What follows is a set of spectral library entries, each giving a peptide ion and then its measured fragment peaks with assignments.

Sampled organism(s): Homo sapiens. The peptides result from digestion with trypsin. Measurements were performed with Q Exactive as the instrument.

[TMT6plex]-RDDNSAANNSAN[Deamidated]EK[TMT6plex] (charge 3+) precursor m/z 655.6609
133.914  0.09
136.075  0.11
175.119  0.18
176.159  0.20
185.273  0.09
188.159  0.21
217.081  0.11
230.170  0.84 <cleaved tag>
236.151  0.09
251.152  0.11 <b2++>
273.212  0.14
308.666  0.36 <b3++>
337.394  0.11
345.197  0.38
365.686  0.15 <b4++>
376.275  0.61 <y1+>
395.207  0.26
409.203  0.16 <b5++>
430.726  0.14
444.722  0.17 <b6++>
475.854  0.11
480.743  0.28
505.318  1.00 <y2+>
537.260  0.13 <b8++>
537.761  0.17 <b8++ isotope>
594.283  0.13 <b9++>
615.287  0.11
616.325  0.22 <b3+>
620.343  0.79 <y3+>
639.542  0.11
686.350  0.11
691.383  0.24 <y4+>
729.417  0.13
763.367  0.12
778.410  0.15 <y5+>
883.362  0.11
931.483  0.15
966.466  0.41
1153.537  0.13
1154.563  0.12
1373.661  0.12
1896.931  0.12
1982.387  0.12
Match confidence: 99%

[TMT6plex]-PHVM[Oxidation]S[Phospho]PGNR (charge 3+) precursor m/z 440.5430
110.071  0.52 <immonium H>
112.087  0.15 <immonium R-NH3>
115.086  0.07
116.071  0.06
125.070  0.04
136.075  0.05
139.086  0.03
150.117  0.10
155.081  0.04 <int. PG>
158.092  0.10 <y1-NH3+>
166.086  0.05
167.081  0.08
175.119  0.27 <y1+>
175.156  0.06
176.159  0.15
183.112  0.03
188.159  0.07
195.076  0.03
210.649  0.04
218.144  0.03
218.647  0.71
222.122  0.11 <y4++>
224.102  0.03
230.170  0.67 <cleaved tag>
232.644  0.27 <b2++>
235.118  0.04
248.180  0.14
250.118  0.03
252.134  0.03
255.108  0.03
255.145  0.03
268.181  0.14
269.124  0.06 <int. PGN>
272.135  0.06 <y2-NH3+>
272.171  0.03
282.178  0.05 <b3++>
286.152  0.05
289.161  0.03 <y2+>
327.223  0.06 <b1+>
346.183  0.15 <y3+>
358.208  0.04
383.203  0.03
409.183  0.04
420.292  0.03
425.226  0.03 <y4-H2O+>
426.209  0.11 <y4-NH3+>
436.286  0.63 <a2+>
443.235  0.44 <y4+>
461.256  0.03
463.277  0.03
464.281  1.00 <b2+>
495.231  0.03
512.256  0.13 <y5-H3PO4+>
530.267  0.07
535.354  0.09 <a3+>
540.254  0.05
563.349  0.10 <b3+>
578.269  0.04
595.293  0.28
613.303  0.10
623.290  0.03
659.292  0.05 <y6-H3PO4+>
694.365  0.04
712.372  0.03
Match confidence: 99%